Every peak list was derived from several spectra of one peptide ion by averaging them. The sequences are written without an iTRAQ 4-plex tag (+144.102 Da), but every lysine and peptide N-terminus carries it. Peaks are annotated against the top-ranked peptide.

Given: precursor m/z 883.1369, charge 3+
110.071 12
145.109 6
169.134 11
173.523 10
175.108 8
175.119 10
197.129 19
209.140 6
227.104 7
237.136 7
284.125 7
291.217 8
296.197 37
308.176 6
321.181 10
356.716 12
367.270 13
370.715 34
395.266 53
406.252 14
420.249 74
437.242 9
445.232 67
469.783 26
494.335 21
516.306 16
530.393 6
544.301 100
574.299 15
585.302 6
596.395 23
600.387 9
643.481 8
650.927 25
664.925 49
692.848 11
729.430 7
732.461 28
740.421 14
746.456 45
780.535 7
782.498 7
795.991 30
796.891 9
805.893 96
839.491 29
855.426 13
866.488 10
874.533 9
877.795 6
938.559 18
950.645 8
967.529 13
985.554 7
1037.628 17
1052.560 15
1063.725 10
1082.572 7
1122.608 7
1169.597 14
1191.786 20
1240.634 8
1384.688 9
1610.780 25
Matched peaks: 110.071 immonium H, 145.109 intact tag, 169.134 int VP-CO, 175.119 y1, 197.129 int VP, 209.140 int HV-CO, 227.104 int PE, 237.136 int HV, 284.125 int PEG, 296.197 int VPV, 308.176 b1, 321.181 b4 2+, 370.715 b5 2+, 395.266 int VPVV, 420.249 b6 2+, 445.232 b2, 469.783 b7 2+, 494.335 int PVVVV, 516.306 a3, 544.301 b3, 585.302 y10 2+, 600.387 y5, 692.848 y13 2+, 729.430 y6, 740.421 b5, 796.891 y15-H2O 2+, 805.893 y15 2+, 839.491 b6, 855.426 y16 2+, 866.488 y7, 938.559 b7, 967.529 y8, 1037.628 b8, 1052.560 y20 2+, 1082.572 y9, 1169.597 y10, 1240.634 y11, 1384.688 y13, 1610.780 y15
Sequences that fit: {"YHVPVVVVPEGSASDTHEQAILR": "99%"}
Elemental formula: C115[13C]3H187N32[15N]O36
Theoretical neutral mass: 2646.3887 Da
Bond coverage: 17 of 22
Order not fixed by the main ion series: P9-E10, G11-S12, Q19-L22

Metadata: The sample originates from Plasmodium falciparum. Fragment ions were generated by HCD.